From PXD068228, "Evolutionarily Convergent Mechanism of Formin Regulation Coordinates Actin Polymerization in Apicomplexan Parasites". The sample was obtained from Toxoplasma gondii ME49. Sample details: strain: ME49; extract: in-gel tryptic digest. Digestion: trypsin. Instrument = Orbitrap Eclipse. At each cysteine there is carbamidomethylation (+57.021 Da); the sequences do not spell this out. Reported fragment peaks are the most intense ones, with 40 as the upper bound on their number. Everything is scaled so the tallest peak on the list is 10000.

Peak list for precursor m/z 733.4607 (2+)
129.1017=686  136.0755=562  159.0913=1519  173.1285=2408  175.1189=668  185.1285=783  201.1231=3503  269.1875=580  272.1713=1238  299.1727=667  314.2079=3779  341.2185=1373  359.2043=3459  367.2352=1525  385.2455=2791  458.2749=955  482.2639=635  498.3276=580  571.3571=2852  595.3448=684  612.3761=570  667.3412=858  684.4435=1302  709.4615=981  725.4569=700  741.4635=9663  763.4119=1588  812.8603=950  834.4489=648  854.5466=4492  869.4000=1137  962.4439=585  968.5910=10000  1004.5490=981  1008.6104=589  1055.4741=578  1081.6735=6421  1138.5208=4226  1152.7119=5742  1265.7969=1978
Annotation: y1 +R 175.1189, y2 +P 272.1713, y3 +S 359.2043, y4 +V 458.2749, y5 +L 571.3571, y6 +I 684.4435, y7 +G 741.4635, y8 +L 854.5466, y9 +N 968.5910, y10 +L 1081.6735, y11 +A 1152.7119, y12 +L 1265.7969, b2 +SL 201.1231, b3 +L 314.2079, b4 +A 385.2455, b5 +L 498.3276, b6 +N 612.3761, b7 +L 725.4569, b4-H2O 367.2352, b6-NH3 595.3448, a2 173.1285, int(LA) 185.1285, int(ALN) 299.1727
First choice: SLLALNLGILVSPR, 0.99
PTMs: none
Explained intensity: 78%
Bond coverage: 12 of 13
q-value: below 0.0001
Taxon: Toxoplasma gondii
Observed mass: 1464.907 Da
Looks chimeric with: EPLEQIEEILGLAPSTHPPK, 3+, precursor 733.40. Ions: y3 341.2185, y7 763.4119, y8 834.4489, y10 1004.5490